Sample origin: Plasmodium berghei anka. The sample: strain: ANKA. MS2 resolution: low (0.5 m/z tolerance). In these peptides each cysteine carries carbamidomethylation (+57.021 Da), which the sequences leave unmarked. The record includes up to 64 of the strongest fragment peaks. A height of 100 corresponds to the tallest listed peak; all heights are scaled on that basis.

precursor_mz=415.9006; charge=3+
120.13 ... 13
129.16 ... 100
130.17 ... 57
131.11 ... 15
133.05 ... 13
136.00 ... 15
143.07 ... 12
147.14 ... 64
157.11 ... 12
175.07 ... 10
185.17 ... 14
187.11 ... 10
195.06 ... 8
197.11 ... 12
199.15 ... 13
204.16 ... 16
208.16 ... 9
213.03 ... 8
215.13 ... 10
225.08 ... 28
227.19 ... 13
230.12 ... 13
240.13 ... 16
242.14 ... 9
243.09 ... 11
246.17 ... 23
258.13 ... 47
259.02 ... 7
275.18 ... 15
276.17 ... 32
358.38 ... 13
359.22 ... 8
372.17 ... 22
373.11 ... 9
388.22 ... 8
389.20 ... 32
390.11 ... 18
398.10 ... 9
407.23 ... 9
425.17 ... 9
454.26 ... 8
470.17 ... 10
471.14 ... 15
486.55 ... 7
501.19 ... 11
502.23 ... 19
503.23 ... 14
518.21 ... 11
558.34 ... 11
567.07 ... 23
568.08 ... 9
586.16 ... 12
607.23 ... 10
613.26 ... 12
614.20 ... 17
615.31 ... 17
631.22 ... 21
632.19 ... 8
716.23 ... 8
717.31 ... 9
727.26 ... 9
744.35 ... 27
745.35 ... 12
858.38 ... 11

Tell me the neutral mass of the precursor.
1244.680 Da, calculated as (m/z − 1.00728) × 3.

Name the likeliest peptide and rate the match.
ICNDKLIIEK
Match probability: 99%

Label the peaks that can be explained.
129.16 y1-H2O, 147.14 y1, 195.06 y3++, 246.17 a2, 258.13 y2-H2O, 276.17 y2, 372.17 y3-NH3 or y6++, 388.22 b3, 389.20 y3, 502.23 y4, 567.07 y9++, 613.26 b5-H2O, 631.22 b5, 632.19 b5 M+1, 744.35 b6, 745.35 b6 M+1